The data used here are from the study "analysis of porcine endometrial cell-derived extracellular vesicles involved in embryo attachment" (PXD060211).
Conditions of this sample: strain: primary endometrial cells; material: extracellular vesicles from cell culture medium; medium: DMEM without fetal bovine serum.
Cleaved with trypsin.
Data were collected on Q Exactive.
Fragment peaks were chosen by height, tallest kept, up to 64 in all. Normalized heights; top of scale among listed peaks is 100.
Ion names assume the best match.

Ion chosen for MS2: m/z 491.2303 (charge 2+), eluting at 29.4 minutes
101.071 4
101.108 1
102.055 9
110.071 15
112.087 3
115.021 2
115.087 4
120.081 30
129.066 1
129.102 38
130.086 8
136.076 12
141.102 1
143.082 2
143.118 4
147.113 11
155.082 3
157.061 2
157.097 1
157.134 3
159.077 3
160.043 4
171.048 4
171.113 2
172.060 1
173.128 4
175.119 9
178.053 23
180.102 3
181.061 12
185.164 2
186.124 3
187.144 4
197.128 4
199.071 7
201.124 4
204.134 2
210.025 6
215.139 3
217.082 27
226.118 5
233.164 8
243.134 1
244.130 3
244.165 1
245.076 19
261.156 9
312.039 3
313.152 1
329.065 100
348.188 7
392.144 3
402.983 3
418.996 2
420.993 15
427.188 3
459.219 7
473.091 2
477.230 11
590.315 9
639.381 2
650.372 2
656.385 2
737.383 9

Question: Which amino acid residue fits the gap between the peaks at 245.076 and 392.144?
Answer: Gap of 147.068 observed, consistent with residue mass 147.068 for phenylalanine (F).

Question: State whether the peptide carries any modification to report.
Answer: The answer is no.

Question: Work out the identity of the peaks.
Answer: 101.108 -> imm(K); 102.055 -> imm(E); 120.081 -> imm(F); 129.102 -> y1-18; 130.086 -> y1-17; 147.113 -> y1; 217.082 -> a2; 244.130 -> y2-17; 245.076 -> b2; 261.156 -> y2; 348.188 -> y3; 392.144 -> b3; 459.219 -> y4-18; 477.230 -> y4; 590.315 -> y5; 737.383 -> y6

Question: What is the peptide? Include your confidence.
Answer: DEFIESNK - very strong, 99%

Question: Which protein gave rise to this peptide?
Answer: Ceruloplasmin (I3VKE6), residues 950 to 957 (shared; other genes: 2).

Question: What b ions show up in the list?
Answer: b2 and b3.

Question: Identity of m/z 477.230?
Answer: Peak m/z 477.230 -> y4: the last 4 residues (ESNK), charge 1+.